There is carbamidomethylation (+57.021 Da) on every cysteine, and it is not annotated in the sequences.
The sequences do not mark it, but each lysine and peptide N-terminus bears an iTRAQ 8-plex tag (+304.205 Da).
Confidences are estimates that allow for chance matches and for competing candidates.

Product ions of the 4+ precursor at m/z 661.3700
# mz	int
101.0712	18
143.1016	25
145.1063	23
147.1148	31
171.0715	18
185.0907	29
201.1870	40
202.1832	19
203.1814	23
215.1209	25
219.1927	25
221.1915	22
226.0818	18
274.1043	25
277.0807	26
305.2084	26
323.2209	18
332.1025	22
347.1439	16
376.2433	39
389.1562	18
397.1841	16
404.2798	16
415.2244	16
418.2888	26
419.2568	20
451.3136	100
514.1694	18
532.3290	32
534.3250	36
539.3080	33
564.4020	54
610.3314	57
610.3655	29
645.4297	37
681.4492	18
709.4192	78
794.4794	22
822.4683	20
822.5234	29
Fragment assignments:
451.3136  y1 +K
564.4020  y2 +L
532.3290  y7++
376.2433  b1 +A
539.3080  b2 +Y
709.4192  b4 +AV
101.0712  immonium Q
305.2084  tag ion
Proposed sequence: AYAVLLTTGEAGQPSTDVLK
Certainty: 0.90
Runners-up: n/a
Elemental formula: C104[13C]14H196N28[15N]2O37; Monoisotopic mass: 2641.4788 Da; Mass error: -10.6 ppm; Explained intensity: 33%; Cleavages seen: 6 of 19; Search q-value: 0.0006; Neutral mass: 2641.451 Da; Order not fixed by the main ion series: A3-V4, L5-Q13, P14-V18

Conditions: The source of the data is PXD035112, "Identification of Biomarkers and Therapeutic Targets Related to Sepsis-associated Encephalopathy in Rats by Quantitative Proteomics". The sample was prepared from Rattus norvegicus. Whole brains (3 pooled per tube) lysed in SDS buffer, reduced, alkylated, trypsin digested, iTRAQ 8-plex labelled, high-pH reversed-phase fractionated into 12 fractions, nano-LC C18 with data-dependent acquisition on a TripleTOF 5600. Conditions of this sample: strain: Sprague-Dawley; material: whole brain tissue; time: 24 h after surgery; mixed groups: cecal ligation and puncture sepsis and sham surgery. enzyme=trypsin. The experiment used TripleTOF 5600 as its mass spectrometer.